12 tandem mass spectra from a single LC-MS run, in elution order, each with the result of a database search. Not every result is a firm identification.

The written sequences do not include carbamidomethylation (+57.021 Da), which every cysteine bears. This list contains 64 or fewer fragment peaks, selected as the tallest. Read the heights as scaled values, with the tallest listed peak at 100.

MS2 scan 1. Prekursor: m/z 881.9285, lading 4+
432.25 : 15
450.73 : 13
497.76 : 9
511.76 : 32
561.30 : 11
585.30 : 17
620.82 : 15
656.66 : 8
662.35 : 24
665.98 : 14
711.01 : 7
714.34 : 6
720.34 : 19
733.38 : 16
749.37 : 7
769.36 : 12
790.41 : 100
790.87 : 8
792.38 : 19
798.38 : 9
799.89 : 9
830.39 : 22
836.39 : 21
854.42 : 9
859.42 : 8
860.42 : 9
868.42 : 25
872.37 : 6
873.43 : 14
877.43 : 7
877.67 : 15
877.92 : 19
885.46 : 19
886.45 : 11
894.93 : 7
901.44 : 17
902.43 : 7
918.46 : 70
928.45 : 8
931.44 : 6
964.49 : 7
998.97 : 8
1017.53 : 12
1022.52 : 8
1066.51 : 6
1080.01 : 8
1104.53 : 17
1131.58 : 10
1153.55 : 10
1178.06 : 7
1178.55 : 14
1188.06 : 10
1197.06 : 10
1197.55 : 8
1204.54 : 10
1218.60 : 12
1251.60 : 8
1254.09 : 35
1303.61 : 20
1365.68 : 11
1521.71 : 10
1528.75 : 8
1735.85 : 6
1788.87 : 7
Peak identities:
432.25 y4
561.30 y5 +E
662.35 y6 +T
733.38 y7 +A
790.41 y8 +G
918.46 y9 +Q
1017.53 y10 +V
1131.58 y11 +N
1218.60 y12 +S
1365.68 y13 +F
1528.75 y14 +Y
1788.87 y16 +PY
894.93 y16++
1178.06 y22++
1251.60 y23++ +F
885.46 b8
1022.52 b9 +H
511.76 b9++
585.30 b10++ +F
620.82 b11++ +A
749.37 b14++ +GEA
799.89 b15++ +T
1735.85 b16 +H
868.42 b16++
665.98 b18+++ +PY
1080.01 b19++ +Y
720.34 b19+++
1153.55 b20++ +F
769.36 b20+++
1197.06 b21++ +S
798.38 b21+++
1254.09 b22++ +N
836.39 b22+++
1303.61 b23++ +V
901.44 y9-NH3
450.73 y9-H2O++
859.42 b16-H2O++
1188.06 b21-H2O++
877.43 precursor-NH3++++
877.67 precursor-NH3++++ isotope
877.92 precursor-NH3++++ 2nd isotope
1178.55 y22++ isotope
Candidate: NVDGRPFVHFAGEATHPYYFSNVQGATESGLR isolated at M+1
Confidence: high, 99%

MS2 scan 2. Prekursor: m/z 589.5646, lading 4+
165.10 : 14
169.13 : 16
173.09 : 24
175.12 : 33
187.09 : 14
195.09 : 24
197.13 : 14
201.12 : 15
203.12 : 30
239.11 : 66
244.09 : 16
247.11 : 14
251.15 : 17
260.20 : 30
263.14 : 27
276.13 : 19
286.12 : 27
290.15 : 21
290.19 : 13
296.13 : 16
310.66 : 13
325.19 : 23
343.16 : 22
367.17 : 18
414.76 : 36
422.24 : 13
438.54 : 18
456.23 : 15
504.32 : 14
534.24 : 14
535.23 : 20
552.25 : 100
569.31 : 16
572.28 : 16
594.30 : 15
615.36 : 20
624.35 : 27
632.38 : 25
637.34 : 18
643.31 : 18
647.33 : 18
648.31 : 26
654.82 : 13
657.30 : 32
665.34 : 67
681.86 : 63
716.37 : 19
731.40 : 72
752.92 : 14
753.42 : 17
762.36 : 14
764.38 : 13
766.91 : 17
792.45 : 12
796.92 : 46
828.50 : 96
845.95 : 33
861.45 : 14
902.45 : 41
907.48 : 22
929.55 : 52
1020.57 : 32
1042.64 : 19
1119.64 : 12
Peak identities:
260.20 y2 +LK
504.32 y4 +ML
632.38 y5 +Q
828.50 y7 +PV
414.76 y7++
929.55 y8 +T
1042.64 y9 +L
752.92 y13++
845.95 y14++ +W
239.11 b2 +TH
296.13 b3 +G
367.17 b4 +A
552.25 b6 +QG
665.34 b7 +L
657.30 b12++
438.54 b12+++
764.38 b14++ +LT
615.36 y5-NH3
534.24 b6-H2O
535.23 b6-NH3
647.33 b7-H2O
648.31 b7-NH3
637.34 a7
169.13 int. PV-CO
195.09 int. HG
197.13 int. PV
251.15 int. HL
325.19 int. PVQ
456.23 int. PVQM
569.31 int. PVQML
753.42 y13++ isotope
Candidate: THGAQGLWN(-nh3)VEHLTPVQMLLK
Confidence: medium, 70%

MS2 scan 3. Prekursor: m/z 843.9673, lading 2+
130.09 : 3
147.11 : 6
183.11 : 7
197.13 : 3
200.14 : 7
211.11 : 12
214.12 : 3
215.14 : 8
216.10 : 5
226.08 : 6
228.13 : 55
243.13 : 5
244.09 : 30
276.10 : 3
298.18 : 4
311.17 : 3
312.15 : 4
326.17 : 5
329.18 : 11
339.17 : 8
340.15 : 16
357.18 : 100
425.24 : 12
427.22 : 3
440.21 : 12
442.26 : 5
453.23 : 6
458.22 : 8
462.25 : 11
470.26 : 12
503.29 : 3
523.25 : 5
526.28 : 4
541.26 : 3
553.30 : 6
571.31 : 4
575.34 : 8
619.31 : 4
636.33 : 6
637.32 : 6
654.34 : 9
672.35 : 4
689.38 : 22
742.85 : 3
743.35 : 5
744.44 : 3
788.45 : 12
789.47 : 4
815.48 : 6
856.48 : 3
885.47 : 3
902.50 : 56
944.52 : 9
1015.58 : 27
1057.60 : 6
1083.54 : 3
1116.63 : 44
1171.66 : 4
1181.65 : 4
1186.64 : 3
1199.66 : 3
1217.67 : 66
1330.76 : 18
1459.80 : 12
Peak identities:
147.11 y1 +K
462.25 y4 +S(fo)SI
575.34 y5 +L
689.38 y6 +N
788.45 y7 +V
902.50 y8 +N
1015.58 y9 +I
1116.63 y10 +T
1217.67 y11 +T
1330.76 y12 +L
1459.80 y13 +E
228.13 b2 +IN
357.18 b3 +E
470.26 b4 +L
571.31 b5 +T
672.35 b6 +T
130.09 y1-NH3
885.47 y8-NH3
1199.66 y11-H2O
211.11 b2-NH3
339.17 b3-H2O
340.15 b3-NH3
453.23 b4-NH3
553.30 b5-H2O
654.34 b6-H2O
200.14 a2
329.18 a3
442.26 a4
197.13 int. LT-H2O
214.12 int. NV
215.14 int. LT
216.10 int. NE-CO
226.08 int. NE-H2O
243.13 int. EL
244.09 int. NE
458.22 int. NELT
Candidate: INELTTINVNLS(fo)SIK
Confidence: low, 45%
Next best: INELTTINVNLSS(fo)IK (low, 45%)
The peaks do not settle the modification site.

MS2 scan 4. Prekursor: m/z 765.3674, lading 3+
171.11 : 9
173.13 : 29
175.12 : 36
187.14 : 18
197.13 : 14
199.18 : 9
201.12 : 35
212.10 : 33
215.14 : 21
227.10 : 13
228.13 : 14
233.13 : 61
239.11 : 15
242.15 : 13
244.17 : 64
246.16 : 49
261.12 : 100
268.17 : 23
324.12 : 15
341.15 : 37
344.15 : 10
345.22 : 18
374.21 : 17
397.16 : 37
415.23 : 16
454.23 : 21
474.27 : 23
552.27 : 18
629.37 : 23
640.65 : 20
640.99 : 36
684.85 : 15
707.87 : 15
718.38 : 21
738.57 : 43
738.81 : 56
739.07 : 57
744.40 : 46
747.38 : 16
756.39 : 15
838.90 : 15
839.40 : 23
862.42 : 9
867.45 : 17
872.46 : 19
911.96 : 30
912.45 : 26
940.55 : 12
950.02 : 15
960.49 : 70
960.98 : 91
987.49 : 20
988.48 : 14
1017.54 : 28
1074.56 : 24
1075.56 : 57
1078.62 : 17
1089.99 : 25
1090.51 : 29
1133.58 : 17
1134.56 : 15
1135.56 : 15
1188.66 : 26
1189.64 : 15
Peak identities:
175.12 y1 +R
246.16 y2 +A
345.22 y3 +V
629.37 y6 +GNL
744.40 y7 +N(deam)
872.46 y8 +Q
987.49 y9 +D
1134.56 y10 +F
344.15 b5
1135.56 y10 isotope
Candidate: GSGAAIVCDIDTFDQN(deam)GNLVAR
Confidence: fairly high, 90%

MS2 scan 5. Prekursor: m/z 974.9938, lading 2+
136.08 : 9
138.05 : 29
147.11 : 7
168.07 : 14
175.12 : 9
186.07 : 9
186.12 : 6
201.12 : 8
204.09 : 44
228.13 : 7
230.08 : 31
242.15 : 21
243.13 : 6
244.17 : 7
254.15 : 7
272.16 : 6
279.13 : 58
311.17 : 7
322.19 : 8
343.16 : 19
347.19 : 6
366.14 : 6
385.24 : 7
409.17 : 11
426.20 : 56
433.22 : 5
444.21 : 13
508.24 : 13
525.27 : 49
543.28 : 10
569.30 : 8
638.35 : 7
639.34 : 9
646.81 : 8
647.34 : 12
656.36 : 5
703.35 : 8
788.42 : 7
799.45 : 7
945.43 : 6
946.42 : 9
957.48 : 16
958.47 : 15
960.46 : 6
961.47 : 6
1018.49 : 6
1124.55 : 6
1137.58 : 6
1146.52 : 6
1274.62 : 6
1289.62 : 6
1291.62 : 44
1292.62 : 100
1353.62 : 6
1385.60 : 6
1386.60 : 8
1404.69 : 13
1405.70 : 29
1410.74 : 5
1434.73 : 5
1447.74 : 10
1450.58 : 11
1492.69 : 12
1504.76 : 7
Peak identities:
147.11 y1 +K
347.19 y3 +AE
788.42 y7
960.46 y9 +GD
1291.62 y12 +PSF
1404.69 y13 +L
230.08 b2 +DN
343.16 b3 +L
444.21 b4 +T
543.28 b5 +V
656.36 b6 +L
426.20 b4-H2O
525.27 b5-H2O
638.35 b6-H2O
639.34 b6-NH3
961.47 y9 isotope
1292.62 y12 isotope
1405.70 y13 isotope
Candidate: DNLTVLPSFGDAQEIAEK isolated at M+2
Confidence: high, 99%

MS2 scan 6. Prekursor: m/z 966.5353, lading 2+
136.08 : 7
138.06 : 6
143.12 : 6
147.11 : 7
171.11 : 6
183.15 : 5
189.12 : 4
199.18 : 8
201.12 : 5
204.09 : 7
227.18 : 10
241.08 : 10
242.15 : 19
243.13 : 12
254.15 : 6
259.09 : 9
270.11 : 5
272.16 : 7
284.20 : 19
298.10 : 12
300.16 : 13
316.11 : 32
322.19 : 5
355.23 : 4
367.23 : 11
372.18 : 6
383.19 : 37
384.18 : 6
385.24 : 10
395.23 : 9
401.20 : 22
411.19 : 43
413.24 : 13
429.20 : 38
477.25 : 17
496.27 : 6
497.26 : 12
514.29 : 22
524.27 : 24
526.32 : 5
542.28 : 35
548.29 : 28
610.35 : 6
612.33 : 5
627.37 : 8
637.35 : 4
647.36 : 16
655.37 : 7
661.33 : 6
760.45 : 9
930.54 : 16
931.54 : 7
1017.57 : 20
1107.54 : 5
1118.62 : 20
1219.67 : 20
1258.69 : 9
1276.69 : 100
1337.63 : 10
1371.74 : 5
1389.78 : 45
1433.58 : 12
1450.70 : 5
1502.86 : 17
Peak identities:
147.11 y1 +K
477.25 y4 +CAV
548.29 y5 +A
647.36 y6 +V
760.45 y7 +L
930.54 y9 +GL
1017.57 y10 +S
1118.62 y11 +T
1219.67 y12 +T
610.35 y12++
1276.69 y13 +G
1389.78 y14 +I
1502.86 y15 +L
259.09 b2 +EE
316.11 b3 +G
429.20 b4 +L
542.28 b5 +L
655.37 b6 +I
1258.69 y13-H2O
241.08 b2-H2O
298.10 b3-H2O
411.19 b4-H2O
524.27 b5-H2O
637.35 b6-H2O
401.20 a4
514.29 a5
627.37 a6
143.12 int. GL-CO
171.11 int. GL
199.18 int. LL-CO
227.18 int. LL
254.15 int. IGT-H2O
272.16 int. IGT
284.20 int. GLL
300.16 int. EGL
385.24 int. LIGT
413.24 int. EGLL
Candidate: EEGLLIGTTSGLLVACAVK isolated at M+1
Confidence: high, 99%

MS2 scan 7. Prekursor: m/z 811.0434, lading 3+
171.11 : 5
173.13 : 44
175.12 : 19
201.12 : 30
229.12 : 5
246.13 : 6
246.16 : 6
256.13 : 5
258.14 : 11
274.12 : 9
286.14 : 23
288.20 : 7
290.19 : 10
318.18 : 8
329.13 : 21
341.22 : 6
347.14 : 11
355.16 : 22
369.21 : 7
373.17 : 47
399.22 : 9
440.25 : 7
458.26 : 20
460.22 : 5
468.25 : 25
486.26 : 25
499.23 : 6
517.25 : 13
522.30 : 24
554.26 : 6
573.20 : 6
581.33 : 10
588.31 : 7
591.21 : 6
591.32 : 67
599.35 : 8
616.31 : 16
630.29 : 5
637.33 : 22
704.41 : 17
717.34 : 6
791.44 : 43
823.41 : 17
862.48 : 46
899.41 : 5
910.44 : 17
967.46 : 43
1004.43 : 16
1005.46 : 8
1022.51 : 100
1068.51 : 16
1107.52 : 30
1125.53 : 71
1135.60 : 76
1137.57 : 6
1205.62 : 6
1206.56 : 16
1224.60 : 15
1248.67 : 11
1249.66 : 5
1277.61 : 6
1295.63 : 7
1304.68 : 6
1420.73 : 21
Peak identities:
175.12 y1 +R
288.20 y2 +L
522.30 y4 +SF
637.33 y5 +D
823.41 y6 +W
910.44 y7 +S
967.46 y8 +G
1068.51 y9 +T
1125.53 y10 +G
1224.60 y11 +V
1295.63 y12 +A
347.14 b3 +VSC
460.22 b4 +L
517.25 b5 +G
616.31 b6 +V
1004.43 b10
1107.52 y10-H2O
554.26 y10-H2O++
1277.61 y12-H2O
329.13 b3-H2O
499.23 b5-H2O
588.31 a6
258.14 int. GVT
373.17 int. GVTD
Candidate: VSCLGVTDN(deam)GMAVGTGSWDSFLR isolated at M+1
Confidence: fairly high, 90%

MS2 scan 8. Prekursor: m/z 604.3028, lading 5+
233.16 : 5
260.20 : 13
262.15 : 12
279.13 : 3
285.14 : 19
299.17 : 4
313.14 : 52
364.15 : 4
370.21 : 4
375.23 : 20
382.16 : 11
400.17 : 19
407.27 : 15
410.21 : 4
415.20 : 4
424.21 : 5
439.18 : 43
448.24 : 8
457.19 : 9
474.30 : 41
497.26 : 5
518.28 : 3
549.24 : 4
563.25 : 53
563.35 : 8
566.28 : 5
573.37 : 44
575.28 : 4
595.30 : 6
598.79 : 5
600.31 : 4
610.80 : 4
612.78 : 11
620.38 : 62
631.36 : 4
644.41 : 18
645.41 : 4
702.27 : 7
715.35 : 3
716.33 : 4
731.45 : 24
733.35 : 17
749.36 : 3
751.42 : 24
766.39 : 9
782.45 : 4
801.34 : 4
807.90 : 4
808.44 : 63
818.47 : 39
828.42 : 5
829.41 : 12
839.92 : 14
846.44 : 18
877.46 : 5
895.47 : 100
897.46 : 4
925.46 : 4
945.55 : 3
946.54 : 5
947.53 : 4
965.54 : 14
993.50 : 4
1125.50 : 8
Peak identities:
260.20 y2 +LK
518.28 y4 +EE
631.36 y5 +I
925.46 y7 +YM
766.39 y12++
839.92 y13++ +M(ox)
424.21 b8++
1125.50 b10 +YD
563.25 b10++
612.78 b11++ +V
829.41 b8-H2O
415.20 b8-H2O++
Candidate: SGHLHESVYDVLM(ox)NLEHLYMIEELK isolated at M+2
Confidence: low, 55%
Next best: SGHLHESVYDVLMNLEHLYM(ox)IEELK isolated at M+2 (very low, 10%)
The peaks do not settle the modification site.

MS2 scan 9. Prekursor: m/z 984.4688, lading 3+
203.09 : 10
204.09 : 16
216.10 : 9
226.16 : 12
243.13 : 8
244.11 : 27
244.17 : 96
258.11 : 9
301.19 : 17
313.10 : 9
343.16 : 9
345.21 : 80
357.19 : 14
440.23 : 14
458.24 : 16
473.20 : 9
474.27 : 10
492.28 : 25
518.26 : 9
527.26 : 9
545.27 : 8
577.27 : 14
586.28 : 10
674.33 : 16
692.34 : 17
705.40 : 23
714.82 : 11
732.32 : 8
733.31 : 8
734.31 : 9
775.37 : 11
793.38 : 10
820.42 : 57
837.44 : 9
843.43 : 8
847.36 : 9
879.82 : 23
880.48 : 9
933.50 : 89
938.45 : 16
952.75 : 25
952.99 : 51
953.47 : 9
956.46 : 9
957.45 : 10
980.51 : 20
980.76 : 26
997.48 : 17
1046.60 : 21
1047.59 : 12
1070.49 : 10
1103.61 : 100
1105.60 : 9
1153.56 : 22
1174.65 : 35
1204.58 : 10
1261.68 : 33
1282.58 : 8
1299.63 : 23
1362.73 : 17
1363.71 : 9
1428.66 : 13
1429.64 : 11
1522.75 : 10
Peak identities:
244.17 y2 +PK
345.21 y3 +T
492.28 y4 +F
705.40 y6 +NV
820.42 y7 +D
933.50 y8 +L
1046.60 y9 +I
1103.61 y10 +G
1174.65 y11 +A
1261.68 y12 +S
1362.73 y13 +T
1522.75 y14 +C
244.11 b2 +WG
357.19 b3 +L
458.24 b4 +T
545.27 b5 +S
692.34 b6 +F
793.38 b7 +T
956.46 b8 +Y
1070.49 b9 +N
226.16 y2-H2O
474.27 y4-H2O
440.23 b4-H2O
527.26 b5-H2O
674.33 b6-H2O
775.37 b7-H2O
938.45 b8-H2O
1282.58 b11-NH3
216.10 int. NT
258.11 int. QE
343.16 int. LDN
473.20 int. NTQE
Candidate: WGLTSFTYNTQECTSAGILDNVFTPK isolated at M+1
Confidence: high, 98%

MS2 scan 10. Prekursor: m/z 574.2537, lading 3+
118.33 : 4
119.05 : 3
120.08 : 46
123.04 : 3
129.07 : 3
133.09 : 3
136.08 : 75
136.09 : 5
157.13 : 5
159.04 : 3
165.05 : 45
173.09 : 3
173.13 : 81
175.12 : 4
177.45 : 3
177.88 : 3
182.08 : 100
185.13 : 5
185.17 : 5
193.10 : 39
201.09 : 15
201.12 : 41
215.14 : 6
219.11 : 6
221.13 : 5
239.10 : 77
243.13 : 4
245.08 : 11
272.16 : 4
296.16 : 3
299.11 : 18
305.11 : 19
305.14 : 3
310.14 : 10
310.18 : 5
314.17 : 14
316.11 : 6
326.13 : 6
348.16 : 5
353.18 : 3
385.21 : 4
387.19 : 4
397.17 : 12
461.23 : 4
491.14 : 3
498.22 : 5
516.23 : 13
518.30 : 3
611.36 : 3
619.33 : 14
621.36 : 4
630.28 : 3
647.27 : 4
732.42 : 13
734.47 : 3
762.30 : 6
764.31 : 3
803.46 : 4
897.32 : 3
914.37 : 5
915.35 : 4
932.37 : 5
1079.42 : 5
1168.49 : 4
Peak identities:
182.08 y1 +Y
239.10 y2 +G
310.14 y3 +A
201.12 b2 +SL
272.16 b3 +A
387.19 b4 +D
516.23 b5 +E
647.27 b6 +M
762.30 b7 +D
1168.49 b11
498.22 b5-H2O
932.37 b9-H2O
173.13 a2
129.07 int. AG
157.13 int. LA-CO
173.09 int. AE-CO
185.13 int. LA
201.09 int. AE
215.14 int. EL-CO
219.11 int. FA
243.13 int. EL
245.08 int. DE
296.16 int. AEL-H2O
314.17 int. AEL
316.11 int. ADE
348.16 int. FAE
385.21 int. AELA
491.14 int. DEMD
120.08 Imm-F
136.08 Imm-Y
Candidate: SLADEMDSTFAELAGY isolated at M+1
Confidence: high, 99%

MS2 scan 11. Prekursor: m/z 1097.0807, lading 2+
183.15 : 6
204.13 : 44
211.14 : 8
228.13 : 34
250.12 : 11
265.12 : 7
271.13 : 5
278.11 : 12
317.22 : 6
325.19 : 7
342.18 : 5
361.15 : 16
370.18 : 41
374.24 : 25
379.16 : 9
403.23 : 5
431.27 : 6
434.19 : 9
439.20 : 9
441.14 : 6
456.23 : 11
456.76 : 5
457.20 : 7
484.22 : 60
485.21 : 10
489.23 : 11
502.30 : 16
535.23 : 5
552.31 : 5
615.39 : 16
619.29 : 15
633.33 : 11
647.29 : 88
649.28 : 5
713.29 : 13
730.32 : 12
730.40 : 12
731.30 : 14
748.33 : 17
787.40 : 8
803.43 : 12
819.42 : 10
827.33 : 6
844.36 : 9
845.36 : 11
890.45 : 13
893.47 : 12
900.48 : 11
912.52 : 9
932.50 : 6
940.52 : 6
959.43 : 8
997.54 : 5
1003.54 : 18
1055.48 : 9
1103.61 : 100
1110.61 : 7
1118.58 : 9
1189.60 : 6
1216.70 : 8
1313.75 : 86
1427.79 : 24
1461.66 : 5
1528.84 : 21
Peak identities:
204.13 y2 +GK
317.22 y3 +I
374.24 y4 +G
502.30 y5 +Q
615.39 y6 +I
893.47 y8 +YD
1103.61 y10 +PL
552.31 y10++
1216.70 y11 +L
1313.75 y12 +P
1427.79 y13 +N
1528.84 y14 +T
484.22 b4-NH3
647.29 b5-NH3
748.33 b6-NH3
959.43 b8-NH3
183.15 int. PL-CO
211.14 int. PL
228.13 int. LN
250.12 int. NY-CO
265.12 int. YT
278.11 int. NY
325.19 int. NPL
361.15 int. NYT-H2O
379.16 int. NYT
489.23 int. PLYD
Candidate: CLLNYTNPLPLYDIQGIGK isolated at M+1
Confidence: high, 99%

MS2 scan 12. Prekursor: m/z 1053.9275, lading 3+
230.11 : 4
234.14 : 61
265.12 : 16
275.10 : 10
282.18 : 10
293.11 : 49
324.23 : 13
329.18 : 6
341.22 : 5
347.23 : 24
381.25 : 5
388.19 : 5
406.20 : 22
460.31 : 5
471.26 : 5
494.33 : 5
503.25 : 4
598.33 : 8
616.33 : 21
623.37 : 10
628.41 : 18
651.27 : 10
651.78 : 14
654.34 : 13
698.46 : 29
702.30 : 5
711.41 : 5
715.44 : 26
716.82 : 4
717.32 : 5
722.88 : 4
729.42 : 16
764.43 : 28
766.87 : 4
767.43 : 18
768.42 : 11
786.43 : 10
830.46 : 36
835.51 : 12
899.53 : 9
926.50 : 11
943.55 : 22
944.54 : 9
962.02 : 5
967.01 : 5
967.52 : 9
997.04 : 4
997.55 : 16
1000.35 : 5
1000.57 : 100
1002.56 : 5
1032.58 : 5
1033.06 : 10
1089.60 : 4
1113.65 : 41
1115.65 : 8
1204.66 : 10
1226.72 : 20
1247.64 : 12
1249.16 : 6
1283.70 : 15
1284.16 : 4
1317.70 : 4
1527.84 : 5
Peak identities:
234.14 y2 +SK
347.23 y3 +I
460.31 y4 +L
628.41 y6 +PA
715.44 y7 +S
830.46 y8 +D
943.55 y9 +L
1000.57 y10 +G
1113.65 y11 +L
1226.72 y12 +L
293.11 b2 +EY
406.20 b3 +L
503.25 b4 +P
616.33 b5 +I
729.42 b6 +L
786.43 b7 +G
899.53 b8 +L
275.10 b2-H2O
388.19 b3-H2O
598.33 b5-H2O
711.41 b6-H2O
768.42 b7-H2O
265.12 a2
282.18 int. PAL
324.23 int. LPI
329.18 int. TNL
341.22 int. NLL
381.25 int. PILG
494.33 int. PILGL
Candidate: EYLPILGLESFSIAATNLLLGLDSPALISK isolated at M+1
Confidence: high, 98%

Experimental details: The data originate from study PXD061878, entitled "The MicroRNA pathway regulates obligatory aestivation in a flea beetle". Species of origin: Psylliodes chrysocephalus. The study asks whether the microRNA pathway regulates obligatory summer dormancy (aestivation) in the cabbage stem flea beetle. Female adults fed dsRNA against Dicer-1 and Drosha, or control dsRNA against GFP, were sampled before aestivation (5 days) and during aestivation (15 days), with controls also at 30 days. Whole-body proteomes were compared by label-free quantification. Sample details: material: whole body, adult females (pool of 4). Enzymatic digestion was performed using trypsin. Instrument: Q Exactive (fragmentation by HCD).